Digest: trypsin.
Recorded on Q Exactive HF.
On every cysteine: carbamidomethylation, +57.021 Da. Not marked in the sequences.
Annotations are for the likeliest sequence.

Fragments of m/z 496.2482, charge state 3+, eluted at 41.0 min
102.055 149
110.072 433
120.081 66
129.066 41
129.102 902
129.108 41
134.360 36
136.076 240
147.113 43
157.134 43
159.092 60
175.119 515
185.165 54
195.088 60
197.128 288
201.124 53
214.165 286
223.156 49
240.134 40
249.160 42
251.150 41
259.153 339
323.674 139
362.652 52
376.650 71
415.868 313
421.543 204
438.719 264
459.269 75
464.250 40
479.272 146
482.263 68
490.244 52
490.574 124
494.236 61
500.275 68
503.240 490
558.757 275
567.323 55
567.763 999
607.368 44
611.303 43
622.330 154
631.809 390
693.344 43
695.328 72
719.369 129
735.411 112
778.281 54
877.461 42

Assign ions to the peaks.
102.06	immonium E
159.09	immonium W
175.12	y1
197.13	a2
259.15	y3^2
323.67	y4^2
421.54	y9^3
438.72	y6^2
464.25	b4-18
482.26	b4
490.24	prec-18^3
490.57	prec-17^3
494.24	y7-18^2
500.28	y3-17
503.24	y7^2
558.76	y8-18^2
567.76	y8^2
611.30	b5
631.81	y9^2
695.33	b6-17

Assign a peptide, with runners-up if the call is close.
- [Gln->pyro-Glu]-QIKEETEEWRR, almost certain, 99%